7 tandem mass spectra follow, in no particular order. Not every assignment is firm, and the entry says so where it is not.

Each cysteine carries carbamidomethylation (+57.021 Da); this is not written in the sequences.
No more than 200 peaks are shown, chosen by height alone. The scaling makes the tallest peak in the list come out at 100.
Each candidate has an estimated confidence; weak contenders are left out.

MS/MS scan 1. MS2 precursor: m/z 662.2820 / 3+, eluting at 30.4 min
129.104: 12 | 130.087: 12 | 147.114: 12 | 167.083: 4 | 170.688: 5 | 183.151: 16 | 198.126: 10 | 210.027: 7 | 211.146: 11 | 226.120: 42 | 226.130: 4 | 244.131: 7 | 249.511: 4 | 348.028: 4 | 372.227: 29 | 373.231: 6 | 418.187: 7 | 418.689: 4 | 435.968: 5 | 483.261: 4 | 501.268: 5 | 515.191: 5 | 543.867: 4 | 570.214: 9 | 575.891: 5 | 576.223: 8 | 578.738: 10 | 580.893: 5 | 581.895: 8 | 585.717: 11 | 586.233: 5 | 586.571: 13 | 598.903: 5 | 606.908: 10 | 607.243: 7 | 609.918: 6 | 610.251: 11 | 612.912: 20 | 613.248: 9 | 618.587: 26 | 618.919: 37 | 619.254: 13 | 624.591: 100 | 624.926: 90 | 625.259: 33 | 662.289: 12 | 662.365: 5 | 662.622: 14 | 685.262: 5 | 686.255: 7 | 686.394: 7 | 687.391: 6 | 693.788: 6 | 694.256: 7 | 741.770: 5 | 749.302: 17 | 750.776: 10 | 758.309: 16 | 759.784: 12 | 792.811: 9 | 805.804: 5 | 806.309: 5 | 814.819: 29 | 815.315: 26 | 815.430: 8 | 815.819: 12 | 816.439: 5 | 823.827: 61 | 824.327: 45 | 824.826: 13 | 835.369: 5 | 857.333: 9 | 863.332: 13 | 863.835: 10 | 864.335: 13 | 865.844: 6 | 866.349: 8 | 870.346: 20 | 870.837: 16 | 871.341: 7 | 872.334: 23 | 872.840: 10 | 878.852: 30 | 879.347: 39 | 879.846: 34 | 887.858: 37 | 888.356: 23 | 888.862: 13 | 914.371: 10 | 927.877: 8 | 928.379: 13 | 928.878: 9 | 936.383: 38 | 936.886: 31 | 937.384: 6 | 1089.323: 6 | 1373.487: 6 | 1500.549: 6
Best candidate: LPQMETEGMDEGKEPQK + a calcium ion in place of two protons (+37.947 Da) (site open), highly likely, 90%
Peak identities: 129.104 y(1)-H2O, 130.087 y(1)-NH3, 147.114 y(1), 183.151 a(2), 198.126 int(PQ-CO), 211.146 b(2), 226.120 int(PQ), 372.227 y(3), 373.231 y(3) iso1, 483.261 y(4)-H2O, 501.268 y(4), 578.738 y(10) 2+, 624.591 y(16) 3+, 624.926 y(16) 3+ iso1, 625.259 y(16) 3+ iso2, 662.289 precursor 3+, 662.622 precursor 3+ iso1, 686.394 y(6), 687.391 y(6) iso1, 693.788 y(12) 2+, 749.302 y(13)-H2O 2+, 758.309 y(13) 2+, 814.819 y(14)-H2O 2+, 815.315 y(14)-H2O 2+ iso1, 815.430 y(7), 815.819 y(14)-H2O 2+ iso2, 816.439 y(7) iso1, 823.827 y(14) 2+, 824.327 y(14) 2+ iso1, 824.826 y(14) 2+ iso2, 878.852 y(15)-H2O 2+, 879.347 y(15)-NH3 2+, 879.846 y(15)-NH3 2+ iso1, 887.858 y(15) 2+, 888.356 y(15) 2+ iso1, 888.862 y(15) 2+ iso2, 927.877 y(16)-NH3 2+, 928.379 y(16)-NH3 2+ iso1, 928.878 y(16)-NH3 2+ iso2, 936.383 y(16) 2+, 936.886 y(16) 2+ iso1, 937.384 y(16) 2+ iso2

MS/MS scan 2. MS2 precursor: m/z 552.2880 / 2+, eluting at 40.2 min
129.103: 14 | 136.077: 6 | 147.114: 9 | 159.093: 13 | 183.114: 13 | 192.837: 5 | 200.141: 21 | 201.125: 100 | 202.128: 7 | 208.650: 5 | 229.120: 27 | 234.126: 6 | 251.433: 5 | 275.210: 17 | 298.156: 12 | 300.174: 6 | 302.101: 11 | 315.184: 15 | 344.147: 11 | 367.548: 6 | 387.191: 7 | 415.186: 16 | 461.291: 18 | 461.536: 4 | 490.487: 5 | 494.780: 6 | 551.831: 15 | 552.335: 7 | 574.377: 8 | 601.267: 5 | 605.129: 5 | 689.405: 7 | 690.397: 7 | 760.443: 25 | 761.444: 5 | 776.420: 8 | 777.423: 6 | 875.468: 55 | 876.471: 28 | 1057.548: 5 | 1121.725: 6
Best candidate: N[+0.9840]LDADIWKK, almost certain, 99%
Order taken from the database: none
Peak identities: 129.103 y(1)-H2O, 147.114 y(1), 159.093 immonium W, 201.125 a(2), 202.128 a(2) iso1, 229.120 b(2), 275.210 y(2), 300.174 int(IW), 302.101 int(DAD), 315.184 int(WK), 344.147 b(3), 387.191 a(4), 415.186 b(4), 461.291 y(3), 494.780 y(8) 2+, 574.377 y(4), 689.405 y(5), 760.443 y(6), 761.444 y(6) iso1, 875.468 y(7), 876.471 y(7) iso1

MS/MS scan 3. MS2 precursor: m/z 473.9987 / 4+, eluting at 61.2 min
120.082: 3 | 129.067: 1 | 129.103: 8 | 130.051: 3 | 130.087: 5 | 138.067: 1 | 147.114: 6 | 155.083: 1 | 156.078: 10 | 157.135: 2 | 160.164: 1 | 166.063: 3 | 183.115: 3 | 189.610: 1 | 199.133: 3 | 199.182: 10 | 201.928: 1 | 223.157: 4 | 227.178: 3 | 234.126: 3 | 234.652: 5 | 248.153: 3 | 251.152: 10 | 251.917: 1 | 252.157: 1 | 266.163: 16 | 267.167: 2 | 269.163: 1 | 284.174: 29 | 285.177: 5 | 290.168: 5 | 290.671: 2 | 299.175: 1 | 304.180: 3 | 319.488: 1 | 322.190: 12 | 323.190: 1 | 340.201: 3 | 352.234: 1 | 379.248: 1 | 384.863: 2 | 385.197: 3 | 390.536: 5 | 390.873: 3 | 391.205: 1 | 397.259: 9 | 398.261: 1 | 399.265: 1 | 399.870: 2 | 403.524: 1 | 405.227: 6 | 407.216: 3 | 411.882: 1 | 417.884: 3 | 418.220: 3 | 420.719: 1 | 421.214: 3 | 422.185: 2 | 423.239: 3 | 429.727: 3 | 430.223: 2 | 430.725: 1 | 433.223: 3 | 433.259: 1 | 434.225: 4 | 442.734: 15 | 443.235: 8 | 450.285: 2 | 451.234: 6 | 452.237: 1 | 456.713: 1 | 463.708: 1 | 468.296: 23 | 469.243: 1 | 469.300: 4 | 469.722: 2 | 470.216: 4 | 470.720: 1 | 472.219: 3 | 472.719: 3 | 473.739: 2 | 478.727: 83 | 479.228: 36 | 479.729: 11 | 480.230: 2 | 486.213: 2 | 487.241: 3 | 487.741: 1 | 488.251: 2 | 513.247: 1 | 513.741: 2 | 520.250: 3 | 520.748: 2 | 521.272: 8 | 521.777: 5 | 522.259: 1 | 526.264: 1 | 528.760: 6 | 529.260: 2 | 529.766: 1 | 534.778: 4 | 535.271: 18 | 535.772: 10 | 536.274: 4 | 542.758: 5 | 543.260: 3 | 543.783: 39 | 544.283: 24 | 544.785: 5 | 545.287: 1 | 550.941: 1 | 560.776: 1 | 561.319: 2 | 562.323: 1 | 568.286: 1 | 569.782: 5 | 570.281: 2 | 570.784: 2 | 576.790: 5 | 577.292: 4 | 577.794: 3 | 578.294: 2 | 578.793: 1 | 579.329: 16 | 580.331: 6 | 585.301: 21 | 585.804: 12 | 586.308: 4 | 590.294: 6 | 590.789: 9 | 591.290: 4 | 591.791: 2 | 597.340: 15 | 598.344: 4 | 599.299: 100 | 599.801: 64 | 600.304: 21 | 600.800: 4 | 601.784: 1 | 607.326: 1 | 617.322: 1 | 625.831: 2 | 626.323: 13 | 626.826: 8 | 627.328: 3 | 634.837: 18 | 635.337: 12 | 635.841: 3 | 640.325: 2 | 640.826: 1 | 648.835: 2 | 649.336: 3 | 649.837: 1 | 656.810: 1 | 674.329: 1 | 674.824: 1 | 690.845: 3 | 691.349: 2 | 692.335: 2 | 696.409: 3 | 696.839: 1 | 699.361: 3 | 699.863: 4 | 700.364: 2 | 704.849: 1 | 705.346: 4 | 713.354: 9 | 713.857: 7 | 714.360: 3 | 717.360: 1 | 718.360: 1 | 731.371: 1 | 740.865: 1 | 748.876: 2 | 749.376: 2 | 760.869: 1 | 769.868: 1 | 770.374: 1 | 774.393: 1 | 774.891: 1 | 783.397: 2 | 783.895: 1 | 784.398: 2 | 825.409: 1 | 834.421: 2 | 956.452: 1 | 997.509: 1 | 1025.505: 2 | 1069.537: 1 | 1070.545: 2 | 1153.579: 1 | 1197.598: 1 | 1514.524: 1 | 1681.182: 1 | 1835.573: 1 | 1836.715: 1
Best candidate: LLTSLFQDLQVEALHK and a calcium ion in place of two protons (+37.947 Da), position not fixed by the fragments, highly likely, 90%
Peak identities: 120.082 immonium F, 129.103 y(1)-H2O, 130.087 y(1)-NH3, 147.114 y(1), 199.133 y(3) 2+, 199.182 a(2), 227.178 b(2), 234.652 y(4) 2+, 266.163 y(2)-H2O, 267.167 y(2)-H2O iso1, 284.174 y(2), 285.177 y(2) iso1, 290.168 y(5)-H2O 2+, 290.671 y(5)-H2O 2+ iso1, 299.175 y(5) 2+, 322.190 int(ALH), 323.190 int(ALH) iso1, 379.248 y(3)-H2O, 397.259 y(3), 398.261 y(3) iso1, 450.285 y(4)-H2O, 451.234 int(EALH), 452.237 int(EALH) iso1, 468.296 y(4), 469.300 y(4) iso1, 579.329 y(5)-H2O, 580.331 y(5)-H2O iso1, 597.340 y(5), 598.344 y(5) iso1, 674.329 y(11)-H2O 2+, 674.824 y(11)-H2O 2+ iso1, 696.409 y(6), 774.393 y(13)-H2O 2+, 774.891 y(13)-H2O 2+ iso1, 783.397 y(13) 2+, 783.895 y(13) 2+ iso1, 784.398 y(13) 2+ iso2, 825.409 y(14)-NH3 2+, 956.452 b(8), 1069.537 b(9), 1197.598 b(10)

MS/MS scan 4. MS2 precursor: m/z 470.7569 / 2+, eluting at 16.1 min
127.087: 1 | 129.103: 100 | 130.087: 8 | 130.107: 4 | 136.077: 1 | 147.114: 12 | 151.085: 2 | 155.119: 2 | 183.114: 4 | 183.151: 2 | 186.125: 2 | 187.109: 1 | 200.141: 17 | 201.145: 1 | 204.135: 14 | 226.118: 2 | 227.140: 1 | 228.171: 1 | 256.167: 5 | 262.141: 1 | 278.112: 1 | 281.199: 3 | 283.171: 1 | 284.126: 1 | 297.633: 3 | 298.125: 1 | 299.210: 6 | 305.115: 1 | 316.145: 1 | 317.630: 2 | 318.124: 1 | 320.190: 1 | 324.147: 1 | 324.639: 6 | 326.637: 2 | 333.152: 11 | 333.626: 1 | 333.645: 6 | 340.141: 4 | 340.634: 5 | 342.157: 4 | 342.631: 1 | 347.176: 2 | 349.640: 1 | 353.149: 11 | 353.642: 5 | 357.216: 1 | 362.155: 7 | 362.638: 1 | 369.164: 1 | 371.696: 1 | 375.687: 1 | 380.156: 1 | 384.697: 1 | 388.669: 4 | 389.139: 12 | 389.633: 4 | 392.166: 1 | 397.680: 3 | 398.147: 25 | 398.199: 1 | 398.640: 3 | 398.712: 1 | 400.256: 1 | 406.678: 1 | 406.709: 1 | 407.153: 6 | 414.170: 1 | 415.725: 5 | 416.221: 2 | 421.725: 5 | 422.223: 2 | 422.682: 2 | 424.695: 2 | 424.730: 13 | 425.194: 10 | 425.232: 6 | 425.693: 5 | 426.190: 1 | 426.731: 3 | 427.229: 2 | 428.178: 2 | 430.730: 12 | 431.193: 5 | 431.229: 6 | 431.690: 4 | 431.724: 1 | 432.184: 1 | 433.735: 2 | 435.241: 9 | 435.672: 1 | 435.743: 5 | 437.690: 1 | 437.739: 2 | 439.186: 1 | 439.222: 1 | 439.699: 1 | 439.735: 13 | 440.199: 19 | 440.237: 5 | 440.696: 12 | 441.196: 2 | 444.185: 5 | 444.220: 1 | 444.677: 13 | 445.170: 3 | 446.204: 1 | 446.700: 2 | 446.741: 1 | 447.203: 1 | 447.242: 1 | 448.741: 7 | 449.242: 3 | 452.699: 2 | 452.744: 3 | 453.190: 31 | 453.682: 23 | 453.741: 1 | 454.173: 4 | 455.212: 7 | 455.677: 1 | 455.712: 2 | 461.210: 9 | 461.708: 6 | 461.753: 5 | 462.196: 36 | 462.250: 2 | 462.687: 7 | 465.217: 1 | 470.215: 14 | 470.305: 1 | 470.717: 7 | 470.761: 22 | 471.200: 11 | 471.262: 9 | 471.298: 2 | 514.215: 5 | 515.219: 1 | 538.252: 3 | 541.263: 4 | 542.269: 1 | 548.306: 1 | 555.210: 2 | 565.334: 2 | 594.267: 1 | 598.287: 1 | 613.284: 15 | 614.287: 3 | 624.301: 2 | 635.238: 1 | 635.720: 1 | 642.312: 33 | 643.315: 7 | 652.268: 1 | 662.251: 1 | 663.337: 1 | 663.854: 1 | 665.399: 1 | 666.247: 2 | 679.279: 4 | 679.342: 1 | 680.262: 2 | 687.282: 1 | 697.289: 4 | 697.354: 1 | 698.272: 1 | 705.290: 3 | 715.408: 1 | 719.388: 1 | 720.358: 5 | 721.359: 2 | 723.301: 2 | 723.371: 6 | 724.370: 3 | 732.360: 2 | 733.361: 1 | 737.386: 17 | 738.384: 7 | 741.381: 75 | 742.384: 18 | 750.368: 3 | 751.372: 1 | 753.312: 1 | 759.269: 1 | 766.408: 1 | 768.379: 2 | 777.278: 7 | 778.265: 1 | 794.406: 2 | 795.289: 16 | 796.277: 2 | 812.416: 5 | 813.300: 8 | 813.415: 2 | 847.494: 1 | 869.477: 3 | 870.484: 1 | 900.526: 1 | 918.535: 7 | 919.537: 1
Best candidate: AKVTISDGK with a sodium ion in place of a proton (+21.982 Da); the site is not settled, highly likely, 90%
Peak identities: 129.103 y(1)-H2O, 130.087 y(1)-NH3, 130.107 y(1)-H2O iso1, 147.114 y(1), 183.114 b(2)-NH3, 186.125 y(2)-H2O, 187.109 y(2)-NH3, 200.141 b(2), 201.145 b(2) iso1, 204.135 y(2), 281.199 b(3)-H2O, 299.210 b(3), 400.256 b(4), 426.731 y(8)-NH3 2+, 427.229 y(8)-NH3 2+ iso1, 428.178 y(4), 435.241 y(8) 2+, 435.743 y(8) 2+ iso1, 439.186 int(TISD[+21.9819]), 461.753 precursor-H2O 2+, 462.250 precursor-H2O 2+ iso1, 470.761 precursor 2+, 471.262 precursor 2+ iso1, 541.263 y(5), 542.269 y(5) iso1, 624.301 y(6)-H2O, 642.312 y(6), 643.315 y(6) iso1, 720.358 b(7)-NH3, 721.359 b(7)-NH3 iso1, 723.371 y(7)-H2O, 724.370 y(7)-H2O iso1, 737.386 b(7), 738.384 b(7) iso1, 741.381 y(7), 742.384 y(7) iso1, 766.408 a(8), 794.406 b(8), 869.477 y(8), 870.484 y(8) iso1

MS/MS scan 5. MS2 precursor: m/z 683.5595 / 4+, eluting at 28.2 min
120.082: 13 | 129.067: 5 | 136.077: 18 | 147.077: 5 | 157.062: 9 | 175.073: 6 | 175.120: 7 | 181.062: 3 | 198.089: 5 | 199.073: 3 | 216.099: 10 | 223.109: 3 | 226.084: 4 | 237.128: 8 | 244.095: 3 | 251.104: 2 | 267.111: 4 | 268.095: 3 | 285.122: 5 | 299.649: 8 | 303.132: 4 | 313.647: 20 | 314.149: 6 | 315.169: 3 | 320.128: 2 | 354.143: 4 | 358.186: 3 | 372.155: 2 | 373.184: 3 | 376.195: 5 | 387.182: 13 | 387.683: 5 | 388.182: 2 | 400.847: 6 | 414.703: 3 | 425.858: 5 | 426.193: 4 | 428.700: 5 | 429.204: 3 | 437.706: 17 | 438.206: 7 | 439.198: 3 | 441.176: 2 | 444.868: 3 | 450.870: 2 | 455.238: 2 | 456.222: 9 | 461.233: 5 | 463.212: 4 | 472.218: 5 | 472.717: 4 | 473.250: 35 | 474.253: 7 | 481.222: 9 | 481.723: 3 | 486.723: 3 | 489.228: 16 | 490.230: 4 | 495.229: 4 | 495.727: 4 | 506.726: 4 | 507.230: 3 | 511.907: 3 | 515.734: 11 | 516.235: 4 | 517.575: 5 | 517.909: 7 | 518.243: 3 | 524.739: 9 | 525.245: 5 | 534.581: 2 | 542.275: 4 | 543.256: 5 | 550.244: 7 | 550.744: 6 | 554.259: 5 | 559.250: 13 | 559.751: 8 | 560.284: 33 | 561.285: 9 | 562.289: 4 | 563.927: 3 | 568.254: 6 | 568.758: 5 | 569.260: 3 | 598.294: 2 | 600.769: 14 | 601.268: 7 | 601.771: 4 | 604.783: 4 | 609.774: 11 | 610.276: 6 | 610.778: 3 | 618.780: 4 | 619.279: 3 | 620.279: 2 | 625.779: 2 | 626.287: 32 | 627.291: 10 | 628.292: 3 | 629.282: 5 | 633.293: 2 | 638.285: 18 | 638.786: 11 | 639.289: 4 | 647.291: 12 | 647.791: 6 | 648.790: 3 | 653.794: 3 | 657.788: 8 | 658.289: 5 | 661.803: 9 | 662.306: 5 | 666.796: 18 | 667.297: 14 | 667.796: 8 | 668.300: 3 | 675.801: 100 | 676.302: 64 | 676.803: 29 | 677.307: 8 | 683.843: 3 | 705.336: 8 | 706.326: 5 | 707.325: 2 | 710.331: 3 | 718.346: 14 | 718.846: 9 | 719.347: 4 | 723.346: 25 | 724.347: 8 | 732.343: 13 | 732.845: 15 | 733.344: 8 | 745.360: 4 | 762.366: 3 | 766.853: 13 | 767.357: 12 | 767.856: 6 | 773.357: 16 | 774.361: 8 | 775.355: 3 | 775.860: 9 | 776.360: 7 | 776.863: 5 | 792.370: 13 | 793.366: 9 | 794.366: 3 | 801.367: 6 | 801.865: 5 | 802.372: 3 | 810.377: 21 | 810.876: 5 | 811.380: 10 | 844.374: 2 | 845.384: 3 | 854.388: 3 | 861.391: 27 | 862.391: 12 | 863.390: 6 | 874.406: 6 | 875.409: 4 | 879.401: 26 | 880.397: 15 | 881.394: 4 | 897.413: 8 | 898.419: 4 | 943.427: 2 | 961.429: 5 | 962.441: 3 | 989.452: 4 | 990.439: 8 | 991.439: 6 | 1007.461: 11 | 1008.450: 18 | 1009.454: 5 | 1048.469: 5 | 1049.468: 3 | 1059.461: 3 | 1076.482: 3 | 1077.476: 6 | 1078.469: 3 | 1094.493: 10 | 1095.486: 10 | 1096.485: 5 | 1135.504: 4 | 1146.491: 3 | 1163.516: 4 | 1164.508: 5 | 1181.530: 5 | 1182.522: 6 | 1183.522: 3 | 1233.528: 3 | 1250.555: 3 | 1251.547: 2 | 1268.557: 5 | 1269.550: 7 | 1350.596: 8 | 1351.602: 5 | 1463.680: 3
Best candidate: no peptide assigned

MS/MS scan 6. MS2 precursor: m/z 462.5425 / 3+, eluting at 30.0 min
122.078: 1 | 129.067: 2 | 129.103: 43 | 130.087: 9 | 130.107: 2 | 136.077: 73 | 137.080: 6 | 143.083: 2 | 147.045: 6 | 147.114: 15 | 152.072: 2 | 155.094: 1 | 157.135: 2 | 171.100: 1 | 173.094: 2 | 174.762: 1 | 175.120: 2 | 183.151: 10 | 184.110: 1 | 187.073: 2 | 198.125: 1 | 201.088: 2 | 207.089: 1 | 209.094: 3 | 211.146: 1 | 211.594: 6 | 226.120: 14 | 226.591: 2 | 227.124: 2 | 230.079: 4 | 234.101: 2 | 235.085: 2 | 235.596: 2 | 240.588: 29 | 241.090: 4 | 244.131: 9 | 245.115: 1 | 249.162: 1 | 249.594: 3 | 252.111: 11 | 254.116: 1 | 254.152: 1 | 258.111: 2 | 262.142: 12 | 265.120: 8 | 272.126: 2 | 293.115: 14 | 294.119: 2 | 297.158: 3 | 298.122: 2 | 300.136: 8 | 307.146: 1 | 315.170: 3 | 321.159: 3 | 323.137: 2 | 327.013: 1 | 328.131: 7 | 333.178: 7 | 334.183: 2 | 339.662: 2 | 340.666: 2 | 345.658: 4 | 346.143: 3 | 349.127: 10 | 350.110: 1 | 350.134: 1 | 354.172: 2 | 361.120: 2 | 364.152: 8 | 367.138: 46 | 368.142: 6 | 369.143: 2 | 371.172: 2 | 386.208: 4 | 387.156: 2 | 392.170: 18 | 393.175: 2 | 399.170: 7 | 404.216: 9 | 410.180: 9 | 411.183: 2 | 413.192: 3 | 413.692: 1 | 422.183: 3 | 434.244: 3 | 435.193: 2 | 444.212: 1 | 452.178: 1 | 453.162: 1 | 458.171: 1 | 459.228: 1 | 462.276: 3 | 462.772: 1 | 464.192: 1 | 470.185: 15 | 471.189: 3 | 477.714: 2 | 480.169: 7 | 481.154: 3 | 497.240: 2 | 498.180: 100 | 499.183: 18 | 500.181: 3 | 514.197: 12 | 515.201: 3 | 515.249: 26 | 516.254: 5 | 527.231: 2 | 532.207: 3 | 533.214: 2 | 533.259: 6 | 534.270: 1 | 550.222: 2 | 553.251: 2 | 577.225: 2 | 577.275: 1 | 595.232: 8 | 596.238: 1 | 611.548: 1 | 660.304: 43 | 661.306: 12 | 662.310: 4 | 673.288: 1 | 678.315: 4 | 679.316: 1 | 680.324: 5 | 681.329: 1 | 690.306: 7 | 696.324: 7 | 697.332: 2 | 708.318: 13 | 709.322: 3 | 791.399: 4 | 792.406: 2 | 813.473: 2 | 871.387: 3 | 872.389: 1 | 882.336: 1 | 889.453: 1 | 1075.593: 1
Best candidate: HNDMPIYE[-18.0106]AADK, highly likely, 90%
Order taken from the database: H1-N2
Peak identities: 129.103 y(1)-H2O, 130.087 y(1)-NH3, 130.107 y(1)-H2O iso1, 136.077 immonium Y, 137.080 immonium Y iso1, 143.083 int(AA), 147.114 y(1), 183.151 int(PI-CO), 187.073 int(AD), 211.146 int(PI), 230.079 int(ND), 234.101 b(2)-H2O, 235.085 b(2)-NH3, 240.588 b(4)-H2O 2+, 241.090 b(4)-H2O 2+ iso1, 244.131 y(2)-H2O, 245.115 y(2)-NH3, 249.594 b(4) 2+, 252.111 b(2), 254.116 int(E[-18.0106]AA), 258.111 int(AAD), 262.142 y(2), 298.122 b(5) 2+, 315.170 y(3)-H2O, 328.131 int(YE[-18.0106]A-H2O), 333.178 y(3), 334.183 y(3) iso1, 339.662 y(6) 2+, 345.658 b(6)-H2O 2+, 346.143 int(YE[-18.0106]A), 349.127 b(3)-H2O, 350.110 b(3)-NH3, 361.120 int(NDM), 367.138 b(3), 368.142 b(3) iso1, 369.143 int(E[-18.0106]AAD), 386.208 y(4)-H2O, 404.216 y(4), 458.171 int(NDMP), 459.228 int(IYE[-18.0106]A), 470.185 a(4), 471.189 a(4) iso1, 480.169 b(4)-H2O, 481.154 b(4)-NH3, 497.240 y(5)-H2O, 498.180 b(4), 499.183 b(4) iso1, 515.249 y(5), 516.254 y(5) iso1, 527.231 b(9) 2+, 577.225 b(5)-H2O, 595.232 b(5), 596.238 b(5) iso1, 660.304 y(6)-H2O, 661.306 y(6)-H2O iso1, 662.310 y(6)-H2O iso2, 678.315 y(6), 679.316 y(6) iso1, 680.324 a(6), 681.329 a(6) iso1, 690.306 b(6)-H2O, 708.318 b(6), 709.322 b(6) iso1, 791.399 y(7), 792.406 y(7) iso1, 871.387 b(7), 872.389 b(7) iso1

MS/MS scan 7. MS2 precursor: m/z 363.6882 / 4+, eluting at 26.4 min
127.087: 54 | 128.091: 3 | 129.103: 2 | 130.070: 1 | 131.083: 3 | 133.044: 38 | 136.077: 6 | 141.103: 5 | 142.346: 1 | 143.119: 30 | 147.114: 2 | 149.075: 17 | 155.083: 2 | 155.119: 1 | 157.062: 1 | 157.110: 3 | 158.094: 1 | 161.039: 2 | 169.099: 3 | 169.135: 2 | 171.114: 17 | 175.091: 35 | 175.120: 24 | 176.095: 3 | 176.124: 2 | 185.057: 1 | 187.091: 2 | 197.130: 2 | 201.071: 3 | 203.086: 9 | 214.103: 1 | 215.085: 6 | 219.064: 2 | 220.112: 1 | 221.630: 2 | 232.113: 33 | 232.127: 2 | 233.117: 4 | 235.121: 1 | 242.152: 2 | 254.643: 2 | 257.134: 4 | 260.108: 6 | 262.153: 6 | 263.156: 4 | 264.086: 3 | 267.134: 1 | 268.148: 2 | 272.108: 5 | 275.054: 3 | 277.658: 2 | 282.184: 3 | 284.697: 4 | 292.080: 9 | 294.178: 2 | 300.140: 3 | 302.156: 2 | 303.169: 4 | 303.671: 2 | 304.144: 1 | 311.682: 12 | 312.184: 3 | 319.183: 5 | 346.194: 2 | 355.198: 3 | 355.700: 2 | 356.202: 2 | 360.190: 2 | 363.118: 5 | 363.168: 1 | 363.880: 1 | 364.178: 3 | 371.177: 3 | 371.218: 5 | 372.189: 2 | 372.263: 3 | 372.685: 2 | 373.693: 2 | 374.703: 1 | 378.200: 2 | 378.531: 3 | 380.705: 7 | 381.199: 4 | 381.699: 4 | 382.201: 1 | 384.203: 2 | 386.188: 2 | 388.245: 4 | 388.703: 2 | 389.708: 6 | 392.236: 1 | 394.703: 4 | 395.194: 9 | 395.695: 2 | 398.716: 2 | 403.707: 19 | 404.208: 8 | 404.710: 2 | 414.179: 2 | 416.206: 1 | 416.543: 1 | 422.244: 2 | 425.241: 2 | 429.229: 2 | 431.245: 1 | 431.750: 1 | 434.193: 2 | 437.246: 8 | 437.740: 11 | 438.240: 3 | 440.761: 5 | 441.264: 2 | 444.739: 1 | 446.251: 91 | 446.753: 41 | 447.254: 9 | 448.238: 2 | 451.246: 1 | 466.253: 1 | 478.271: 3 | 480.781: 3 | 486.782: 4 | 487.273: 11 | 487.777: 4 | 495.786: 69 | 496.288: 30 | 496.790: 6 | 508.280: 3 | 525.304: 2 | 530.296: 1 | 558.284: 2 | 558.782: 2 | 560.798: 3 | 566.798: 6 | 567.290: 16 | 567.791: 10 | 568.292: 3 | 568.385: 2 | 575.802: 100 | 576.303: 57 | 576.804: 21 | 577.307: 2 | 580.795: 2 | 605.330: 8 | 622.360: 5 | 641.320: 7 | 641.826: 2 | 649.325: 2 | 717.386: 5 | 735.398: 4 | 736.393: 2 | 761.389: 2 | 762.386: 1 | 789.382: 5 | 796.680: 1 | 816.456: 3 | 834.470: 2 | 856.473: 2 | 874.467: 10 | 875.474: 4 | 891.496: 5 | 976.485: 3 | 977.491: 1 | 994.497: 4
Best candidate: VAMCVLS[-18.0106]SPHGRR, about even, 50% or VAMCVLSS[-18.0106]PHGRR, about even, 40%
The doubt is over which residue is modified.
Peak identities, assuming the first: 133.044 immonium C(cam), 143.119 a(2), 157.062 int(S[-18.0106]S), 157.110 y(1)-H2O, 158.094 y(1)-NH3, 171.114 b(2), 175.091 int(AM-CO), 175.120 y(1), 176.095 int(AM-CO) iso1, 176.124 y(1) iso1, 203.086 int(AM), 232.113 int(CV-CO), 233.117 int(CV-CO) iso1, 235.121 int(PH), 254.643 y(4)-NH3 2+, 260.108 int(CV), 264.086 int(MC-CO), 282.184 int(VLS[-18.0106]), 292.080 int(MC), 302.156 b(3), 303.169 y(5)-NH3 2+, 303.671 y(5)-NH3 2+ iso1, 311.682 y(5) 2+, 312.184 y(5) 2+ iso1, 346.194 y(6)-H2O 2+, 355.198 y(6) 2+, 355.700 y(6) 2+ iso1, 356.202 y(6) 2+ iso2, 363.118 int(AMC), 371.218 y(3)-NH3, 380.705 y(7)-H2O 2+, 381.199 y(7)-NH3 2+, 381.699 y(7)-NH3 2+ iso1, 382.201 y(7)-NH3 2+ iso2, 384.203 y(10) 3+, 388.245 y(3), 389.708 y(7) 2+, 437.246 y(8)-H2O 2+, 437.740 y(8)-NH3 2+, 438.240 y(8)-NH3 2+ iso1, 446.251 y(8) 2+, 446.753 y(8) 2+ iso1, 447.254 y(8) 2+ iso2, 486.782 y(9)-H2O 2+, 487.273 y(9)-NH3 2+, 487.777 y(9)-NH3 2+ iso1, 495.786 y(9) 2+, 496.288 y(9) 2+ iso1, 496.790 y(9) 2+ iso2, 508.280 y(4)-NH3, 525.304 y(4), 566.798 y(10)-H2O 2+, 567.290 y(10)-NH3 2+, 567.791 y(10)-NH3 2+ iso1, 568.292 y(10)-NH3 2+ iso2, 575.802 y(10) 2+, 576.303 y(10) 2+ iso1, 576.804 y(10) 2+ iso2, 577.307 y(10) 2+ iso3, 605.330 y(5)-NH3, 622.360 y(5), 641.320 y(11) 2+, 641.826 y(11) 2+ iso1, 761.389 y(7)-NH3, 762.386 y(7)-NH3 iso1, 874.467 y(8)-NH3, 875.474 y(8)-NH3 iso1, 891.496 y(8)

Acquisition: Digestion protease: trypsin. Instrument: Orbitrap Exploris 480 (fragmentation by HCD).